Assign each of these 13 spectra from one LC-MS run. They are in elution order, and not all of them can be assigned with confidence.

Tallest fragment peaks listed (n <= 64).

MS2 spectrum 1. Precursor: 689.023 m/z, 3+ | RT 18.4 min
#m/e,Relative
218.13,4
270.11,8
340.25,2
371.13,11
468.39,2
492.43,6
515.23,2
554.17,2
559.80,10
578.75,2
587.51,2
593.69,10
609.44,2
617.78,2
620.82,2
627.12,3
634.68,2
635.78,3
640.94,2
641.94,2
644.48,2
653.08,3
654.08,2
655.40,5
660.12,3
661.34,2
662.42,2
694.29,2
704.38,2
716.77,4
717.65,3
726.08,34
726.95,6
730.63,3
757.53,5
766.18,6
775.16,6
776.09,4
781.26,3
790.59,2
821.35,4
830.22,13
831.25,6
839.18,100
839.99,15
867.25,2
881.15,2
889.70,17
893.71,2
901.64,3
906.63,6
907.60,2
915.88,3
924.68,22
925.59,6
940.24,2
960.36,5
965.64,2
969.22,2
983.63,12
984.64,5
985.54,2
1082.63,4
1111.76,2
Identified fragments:
m/z 218.13: y2 +AK
m/z 515.23: y5 +PAE
m/z 757.53: y7 +NK
m/z 983.63: y9 +PE
m/z 492.43: y9(2+)
m/z 1111.76: y10 +K
m/z 726.08: y13(2+) +PNK
m/z 790.59: y14(2+) +E
m/z 839.18: y15(2+) +P
m/z 559.80: y15(3+)
m/z 889.70: y16(2+) +T
m/z 593.69: y16(3+)
m/z 940.24: y17(2+) +T
m/z 1082.63: b10
m/z 924.68: b17(2+)
m/z 830.22: y15-H2O(2+)
m/z 270.11: b3-H2O
m/z 371.13: b4-H2O
m/z 694.29: b7-H2O
m/z 984.64: y9 iso1
Sequence: [Formyl]-SATTPEPNKKPENKPAEAK, more likely than not; or S[Formyl]ATTPEPNKKPENKPAEAK, less likely

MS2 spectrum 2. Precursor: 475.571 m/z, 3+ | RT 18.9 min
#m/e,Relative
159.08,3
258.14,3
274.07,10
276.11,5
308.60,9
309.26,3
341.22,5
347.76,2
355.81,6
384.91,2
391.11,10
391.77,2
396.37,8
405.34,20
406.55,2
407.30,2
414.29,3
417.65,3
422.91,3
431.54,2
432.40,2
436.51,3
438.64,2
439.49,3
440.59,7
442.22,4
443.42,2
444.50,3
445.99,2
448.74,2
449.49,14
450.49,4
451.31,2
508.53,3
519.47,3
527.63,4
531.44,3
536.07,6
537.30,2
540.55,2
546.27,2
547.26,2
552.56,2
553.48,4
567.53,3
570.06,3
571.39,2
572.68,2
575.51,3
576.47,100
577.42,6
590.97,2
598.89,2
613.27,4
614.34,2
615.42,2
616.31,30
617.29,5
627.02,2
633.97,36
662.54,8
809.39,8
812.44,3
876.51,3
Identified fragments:
m/z 276.11: y2 +T[Formyl]K
m/z 391.11: y3 +D
m/z 616.31: y5 +PQ
m/z 308.60: y5(2+)
m/z 812.44: y7 +PV
m/z 576.47: y10(2+) +PNK
m/z 633.97: y11(2+) +D
m/z 662.54: y12(2+) +G
m/z 159.08: b2 +TG
m/z 274.07: b3 +D
m/z 613.27: b6 +PNK
m/z 809.39: b8 +PV
m/z 405.34: b8(2+)
m/z 258.14: y2-H2O
m/z 396.37: b8-H2O(2+)
m/z 614.34: b6 iso1
m/z 617.29: y5 iso1
Sequence: TGDPNKPVPQDT[Formyl]K, highly likely

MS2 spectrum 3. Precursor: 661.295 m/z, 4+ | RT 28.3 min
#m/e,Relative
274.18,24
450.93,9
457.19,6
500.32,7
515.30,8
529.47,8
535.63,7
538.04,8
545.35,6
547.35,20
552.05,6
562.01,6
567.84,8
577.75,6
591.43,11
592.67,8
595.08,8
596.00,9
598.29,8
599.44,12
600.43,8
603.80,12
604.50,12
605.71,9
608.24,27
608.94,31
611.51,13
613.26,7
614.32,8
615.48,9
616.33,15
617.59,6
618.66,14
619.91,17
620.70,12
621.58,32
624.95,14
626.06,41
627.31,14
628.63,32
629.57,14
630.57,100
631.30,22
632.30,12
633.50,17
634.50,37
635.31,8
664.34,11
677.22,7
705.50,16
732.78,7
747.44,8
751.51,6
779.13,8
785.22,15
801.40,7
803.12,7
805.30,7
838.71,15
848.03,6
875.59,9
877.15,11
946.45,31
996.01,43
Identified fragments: no assignments
Sequence: unidentified

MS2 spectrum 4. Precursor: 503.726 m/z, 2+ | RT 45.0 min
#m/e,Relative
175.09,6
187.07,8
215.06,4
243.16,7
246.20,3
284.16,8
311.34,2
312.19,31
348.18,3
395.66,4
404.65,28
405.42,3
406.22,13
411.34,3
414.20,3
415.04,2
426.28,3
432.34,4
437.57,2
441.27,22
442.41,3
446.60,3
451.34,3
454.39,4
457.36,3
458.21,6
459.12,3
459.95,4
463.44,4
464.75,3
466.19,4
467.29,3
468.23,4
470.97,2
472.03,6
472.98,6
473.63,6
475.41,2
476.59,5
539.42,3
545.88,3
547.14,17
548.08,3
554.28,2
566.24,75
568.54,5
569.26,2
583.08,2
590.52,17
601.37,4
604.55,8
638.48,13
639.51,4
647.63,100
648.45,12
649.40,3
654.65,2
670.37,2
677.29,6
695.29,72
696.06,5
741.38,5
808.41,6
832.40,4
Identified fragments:
m/z 175.09: y1 +R
m/z 246.20: y2 +A
m/z 406.22: y3 +C[Carbamidomethyl]
m/z 566.24: y4 +C[Carbamidomethyl]
m/z 695.29: y5 +E
m/z 808.41: y6 +L
m/z 404.65: y6(2+)
m/z 312.19: b3 +[Formyl]-GLL
m/z 441.27: b4 +E
m/z 601.37: b5 +C[Carbamidomethyl]
m/z 832.40: b7 +C[Carbamidomethyl]A
m/z 677.29: y5-H2O
m/z 442.41: b4 iso1
Sequence: [Formyl]-GLLEC[Carbamidomethyl]C[Carbamidomethyl]AR, highly likely

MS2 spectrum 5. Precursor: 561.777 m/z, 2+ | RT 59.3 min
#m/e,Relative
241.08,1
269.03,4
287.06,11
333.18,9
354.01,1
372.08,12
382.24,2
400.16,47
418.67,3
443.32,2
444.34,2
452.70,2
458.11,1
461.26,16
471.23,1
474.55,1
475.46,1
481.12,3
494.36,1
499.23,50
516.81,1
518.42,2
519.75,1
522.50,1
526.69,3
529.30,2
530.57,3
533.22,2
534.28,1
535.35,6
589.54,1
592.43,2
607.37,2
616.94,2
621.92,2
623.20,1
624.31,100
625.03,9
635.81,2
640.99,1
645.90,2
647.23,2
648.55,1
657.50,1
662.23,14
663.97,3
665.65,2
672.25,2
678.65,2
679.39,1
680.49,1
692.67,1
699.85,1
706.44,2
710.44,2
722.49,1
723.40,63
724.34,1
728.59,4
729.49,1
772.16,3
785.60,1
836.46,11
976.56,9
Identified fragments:
m/z 333.18: y2 +WK
m/z 461.26: y3 +Q
m/z 624.31: y4 +Y
m/z 723.40: y5 +V
m/z 836.46: y6 +I
m/z 418.67: y6(2+)
m/z 287.06: b2 +[Formyl]-EE
m/z 400.16: b3 +I
m/z 499.23: b4 +V
m/z 662.23: b5 +Y
m/z 976.56: b7 +QW
m/z 443.32: y3-H2O
m/z 607.37: y4-NH3
m/z 269.03: b2-H2O
m/z 481.12: b4-H2O
m/z 372.08: a3
m/z 724.34: y5 iso1
Sequence: [Formyl]-EEIVYQWK, highly likely

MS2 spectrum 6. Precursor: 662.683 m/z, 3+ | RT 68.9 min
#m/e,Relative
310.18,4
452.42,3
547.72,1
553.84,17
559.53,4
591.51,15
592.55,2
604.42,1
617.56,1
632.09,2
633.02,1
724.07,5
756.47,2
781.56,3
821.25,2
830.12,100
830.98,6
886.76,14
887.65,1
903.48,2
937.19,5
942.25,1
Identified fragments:
m/z 452.42: y7(2+)
m/z 559.53: y9(2+) +VN[Deamidated]
m/z 724.07: y12(2+) +LTD
m/z 781.56: y13(2+) +D
m/z 830.12: y14(2+) +P
m/z 553.84: y14(3+)
m/z 886.76: y15(2+) +I
m/z 591.51: y15(3+)
m/z 937.19: y16(2+) +T
m/z 310.18: b3-H2O
Sequence: ITIPDLTDVN[Deamidated]AIDRWSR, highly likely

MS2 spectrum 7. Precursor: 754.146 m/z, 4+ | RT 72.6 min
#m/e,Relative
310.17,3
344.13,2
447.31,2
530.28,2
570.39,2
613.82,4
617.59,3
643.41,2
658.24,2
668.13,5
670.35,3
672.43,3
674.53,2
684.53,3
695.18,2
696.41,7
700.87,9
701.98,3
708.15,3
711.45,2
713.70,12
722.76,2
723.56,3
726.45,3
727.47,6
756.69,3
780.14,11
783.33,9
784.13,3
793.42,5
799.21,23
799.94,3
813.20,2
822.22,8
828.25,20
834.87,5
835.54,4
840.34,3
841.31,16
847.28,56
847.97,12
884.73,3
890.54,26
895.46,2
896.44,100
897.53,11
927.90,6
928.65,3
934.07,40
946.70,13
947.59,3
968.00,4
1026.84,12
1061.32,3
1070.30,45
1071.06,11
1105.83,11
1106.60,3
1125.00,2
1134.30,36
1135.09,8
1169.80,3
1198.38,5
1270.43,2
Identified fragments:
m/z 613.82: y10(2+)
m/z 670.35: y11(2+) +L
m/z 783.33: y13(2+) +LI
m/z 946.70: y16(2+) +VNL
m/z 1026.84: y17(2+) +C[Carbamidomethyl]
m/z 1070.30: y18(2+) +S
m/z 713.70: y18(3+)
m/z 1105.83: y19(2+) +A
m/z 1134.30: y20(2+) +G
m/z 1169.80: y21(2+) +A
m/z 780.14: y21(3+)
m/z 1198.38: y22(2+) +G
m/z 799.21: y22(3+)
m/z 828.25: y23(3+) +S
m/z 1270.43: y24(2+) +G
m/z 847.28: y24(3+)
m/z 896.44: y25(3+) +F
m/z 934.07: y26(3+) +I
m/z 841.31: y24-H2O(3+)
Sequence: ITIFGSGAGASC[Carbamidomethyl]VNLLILSH[Carbamidomethyl]HSEGLFQK, less likely; or ITIFGSGAGASC[Carbamidomethyl]VNLLILSHH[Carbamidomethyl]SEGLFQK, less likely; or ITIFGSGAGASC[Carbamidomethyl]VNLLILSHHSE[Carbamidomethyl]GLFQK, less likely

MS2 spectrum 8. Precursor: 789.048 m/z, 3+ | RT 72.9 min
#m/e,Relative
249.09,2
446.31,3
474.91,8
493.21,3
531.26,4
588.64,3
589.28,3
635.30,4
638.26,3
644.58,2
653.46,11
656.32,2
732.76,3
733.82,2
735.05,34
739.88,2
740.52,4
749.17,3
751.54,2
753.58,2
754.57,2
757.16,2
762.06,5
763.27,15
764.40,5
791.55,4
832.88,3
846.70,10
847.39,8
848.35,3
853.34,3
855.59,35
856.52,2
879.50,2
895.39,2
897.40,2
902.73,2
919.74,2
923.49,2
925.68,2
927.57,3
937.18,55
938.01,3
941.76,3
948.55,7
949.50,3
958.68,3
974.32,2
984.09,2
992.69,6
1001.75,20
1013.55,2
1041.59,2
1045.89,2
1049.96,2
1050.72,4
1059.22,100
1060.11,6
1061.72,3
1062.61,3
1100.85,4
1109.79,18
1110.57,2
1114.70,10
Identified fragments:
m/z 635.30: y5
m/z 763.27: y7 +GA
m/z 948.55: y9 +GK
m/z 474.91: y9(2+)
m/z 531.26: y10(2+) +I
m/z 653.46: y12(2+) +ED
m/z 735.05: y13(2+) +Y
m/z 791.55: y14(2+) +L
m/z 855.59: y15(2+) +Q
m/z 937.18: y16(2+) +Y
m/z 1001.75: y17(2+) +E
m/z 1059.22: y18(2+) +D
m/z 1109.79: y19(2+) +T
m/z 249.09: b2 +FT
m/z 493.21: b4 +DE
m/z 656.32: b5 +Y
m/z 897.40: b7 +QL
m/z 638.26: b5-H2O
m/z 846.70: y15-H2O(2+) or y15-NH3(2+)
m/z 764.40: y7 iso1
m/z 949.50: y9 iso1
Sequence: FTDEYQLYEDIGKGAFS[Formyl]VVR, more likely than not

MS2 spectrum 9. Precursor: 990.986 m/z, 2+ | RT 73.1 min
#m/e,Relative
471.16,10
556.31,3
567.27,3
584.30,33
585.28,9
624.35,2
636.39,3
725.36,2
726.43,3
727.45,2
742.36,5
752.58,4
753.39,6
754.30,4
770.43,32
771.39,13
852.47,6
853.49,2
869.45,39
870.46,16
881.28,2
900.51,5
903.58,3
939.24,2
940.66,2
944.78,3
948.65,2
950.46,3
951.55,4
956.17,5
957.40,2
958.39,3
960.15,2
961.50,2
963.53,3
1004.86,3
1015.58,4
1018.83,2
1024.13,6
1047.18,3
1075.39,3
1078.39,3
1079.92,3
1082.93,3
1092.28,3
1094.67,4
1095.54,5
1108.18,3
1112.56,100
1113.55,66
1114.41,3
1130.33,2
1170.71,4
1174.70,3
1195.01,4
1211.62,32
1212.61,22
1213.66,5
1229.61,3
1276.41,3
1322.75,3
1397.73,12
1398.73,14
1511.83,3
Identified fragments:
m/z 636.39: y5
m/z 900.51: y7 +TY
m/z 1015.58: y8 +D
m/z 1112.56: y9 +P
m/z 1211.62: y10 +V
m/z 1397.73: y11 +W
m/z 471.16: b4
m/z 584.30: b5 +L
m/z 770.43: b6 +W
m/z 869.45: b7 +V
m/z 1095.54: y9-NH3
m/z 567.27: b5-NH3
m/z 753.39: b6-NH3
m/z 852.47: b7-NH3
m/z 556.31: a5
m/z 742.36: a6
m/z 585.28: b5 iso1
m/z 754.30: b6-NH3 iso1
m/z 771.39: b6 iso1
m/z 853.49: b7-NH3 iso1
m/z 870.46: b7 iso1
m/z 1113.55: y9 iso1
m/z 1212.61: y10 iso1
Sequence: [Carbamidomethyl]-VADQLWVPDTYFLNDK, less likely

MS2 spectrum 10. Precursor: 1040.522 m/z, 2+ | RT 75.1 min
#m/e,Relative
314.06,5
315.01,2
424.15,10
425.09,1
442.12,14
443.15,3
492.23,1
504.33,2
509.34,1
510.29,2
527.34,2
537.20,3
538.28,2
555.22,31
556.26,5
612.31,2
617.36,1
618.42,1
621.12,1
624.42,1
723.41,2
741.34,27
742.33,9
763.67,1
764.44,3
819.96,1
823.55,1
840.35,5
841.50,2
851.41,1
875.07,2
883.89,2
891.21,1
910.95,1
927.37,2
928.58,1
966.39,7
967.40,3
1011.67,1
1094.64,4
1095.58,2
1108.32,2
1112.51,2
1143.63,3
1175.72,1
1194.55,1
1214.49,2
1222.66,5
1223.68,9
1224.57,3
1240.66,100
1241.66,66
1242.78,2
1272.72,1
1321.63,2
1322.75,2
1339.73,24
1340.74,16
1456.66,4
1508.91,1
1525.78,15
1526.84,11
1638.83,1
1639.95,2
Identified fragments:
m/z 617.36: y5
m/z 764.44: y6 +F
m/z 927.37: y7 +Y
m/z 1143.63: y9 +DT
m/z 1240.66: y10 +P
m/z 1339.73: y11 +V
m/z 1525.78: y12 +W
m/z 883.89: y14(2+) +QL
m/z 314.06: b3 +[Formyl]-VAD
m/z 442.12: b4 +Q
m/z 555.22: b5 +L
m/z 741.34: b6 +W
m/z 840.35: b7 +V
m/z 1222.66: y10-H2O
m/z 1223.68: y10-NH3
m/z 875.07: y14-H2O(2+)
m/z 424.15: b4-H2O
m/z 537.20: b5-H2O
m/z 527.34: a5
m/z 443.15: b4 iso1
m/z 556.26: b5 iso1
m/z 742.33: b6 iso1
m/z 841.50: b7 iso1
m/z 1224.57: y10-NH3 iso1
m/z 1241.66: y10 iso1
m/z 1340.74: y11 iso1
m/z 1526.84: y12 iso1
Sequence: [Formyl]-VADQLWVPDTYFLNDKK, highly likely

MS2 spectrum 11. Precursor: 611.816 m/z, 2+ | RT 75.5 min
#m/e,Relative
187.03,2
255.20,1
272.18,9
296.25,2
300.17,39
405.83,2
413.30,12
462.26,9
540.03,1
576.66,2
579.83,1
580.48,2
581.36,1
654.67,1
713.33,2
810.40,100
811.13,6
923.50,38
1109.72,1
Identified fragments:
m/z 713.33: y5
m/z 810.40: y6 +P
m/z 923.50: y7 +I
m/z 462.26: y7(2+)
m/z 300.17: b2 +IW
m/z 413.30: b3 +I
m/z 580.48: y4-H2O
m/z 272.18: a2
Sequence: IWIPDT[Formyl]FFR, highly likely

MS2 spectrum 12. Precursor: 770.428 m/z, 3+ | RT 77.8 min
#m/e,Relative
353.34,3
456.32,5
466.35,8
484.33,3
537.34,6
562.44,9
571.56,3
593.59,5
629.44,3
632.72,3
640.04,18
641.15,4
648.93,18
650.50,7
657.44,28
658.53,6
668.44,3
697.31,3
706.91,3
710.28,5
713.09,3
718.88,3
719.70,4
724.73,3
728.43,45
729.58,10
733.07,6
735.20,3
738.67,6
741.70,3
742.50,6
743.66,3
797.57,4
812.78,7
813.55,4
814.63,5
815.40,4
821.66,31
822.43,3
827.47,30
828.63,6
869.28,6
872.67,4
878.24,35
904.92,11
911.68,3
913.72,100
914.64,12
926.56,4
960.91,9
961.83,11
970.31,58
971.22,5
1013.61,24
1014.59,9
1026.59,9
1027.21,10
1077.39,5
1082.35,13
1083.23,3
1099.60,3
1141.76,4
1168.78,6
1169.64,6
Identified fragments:
m/z 657.44: y7
m/z 728.43: y8 +A
m/z 827.47: y9 +V
m/z 1013.61: y10 +W
m/z 1141.76: y11 +Q
m/z 571.56: y11(2+)
m/z 821.66: y15(2+)
m/z 878.24: y16(2+) +L
m/z 913.72: y17(2+) +A
m/z 970.31: y18(2+) +L
m/z 1026.59: y19(2+) +L
m/z 484.33: b4
m/z 668.44: b6 +AL
m/z 1168.78: b10
m/z 648.93: b11(2+) +Q
m/z 1082.35: b20(2+)
m/z 562.44: y11-H2O(2+)
m/z 466.35: b4-H2O
m/z 537.34: b5-H2O
m/z 650.50: b6-H2O
m/z 797.57: b7-H2O
m/z 640.04: y12(2+) or b11-H2O(2+)
m/z 904.92: y17-H2O(2+) or y17-NH3(2+)
m/z 960.91: b17(2+) or y18-H2O(2+)
m/z 658.53: y7 iso1
m/z 729.58: y8 iso1
m/z 828.63: y9 iso1
Sequence: [Formyl]-KTLLALFTDHQWVAPAVATAK, more likely than not; or K[Formyl]TLLALFTDHQWVAPAVATAK, less likely

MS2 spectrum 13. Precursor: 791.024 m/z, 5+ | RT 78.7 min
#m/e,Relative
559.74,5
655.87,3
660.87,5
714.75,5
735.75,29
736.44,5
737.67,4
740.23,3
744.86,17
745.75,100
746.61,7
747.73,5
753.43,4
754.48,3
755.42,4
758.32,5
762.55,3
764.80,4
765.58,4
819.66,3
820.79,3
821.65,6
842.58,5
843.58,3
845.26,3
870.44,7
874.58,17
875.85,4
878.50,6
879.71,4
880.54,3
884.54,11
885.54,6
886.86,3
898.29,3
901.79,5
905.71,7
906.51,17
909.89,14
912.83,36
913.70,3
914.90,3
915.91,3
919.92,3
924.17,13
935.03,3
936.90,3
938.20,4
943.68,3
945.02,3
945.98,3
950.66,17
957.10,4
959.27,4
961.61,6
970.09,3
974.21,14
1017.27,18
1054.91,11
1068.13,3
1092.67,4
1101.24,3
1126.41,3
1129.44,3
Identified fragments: no assignments
Sequence: none found

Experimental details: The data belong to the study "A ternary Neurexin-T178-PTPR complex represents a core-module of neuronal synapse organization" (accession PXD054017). The study covers Mus musculus and Rattus norvegicus. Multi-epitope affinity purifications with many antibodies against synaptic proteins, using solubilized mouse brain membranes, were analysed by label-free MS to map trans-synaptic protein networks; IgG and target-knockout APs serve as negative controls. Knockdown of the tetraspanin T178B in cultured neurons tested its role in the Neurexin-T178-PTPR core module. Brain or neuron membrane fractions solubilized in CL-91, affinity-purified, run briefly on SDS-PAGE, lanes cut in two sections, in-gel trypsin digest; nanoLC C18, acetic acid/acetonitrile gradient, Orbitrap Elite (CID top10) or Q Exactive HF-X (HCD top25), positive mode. The sample: material: brain membrane fraction; treatment: affinity purification with anti-GBRA1; method: Orbitrap Elite, CID top10. Proteins were subjected to digestion with trypsin. Low-resolution MS/MS; allow 0.5 m/z on fragment masses.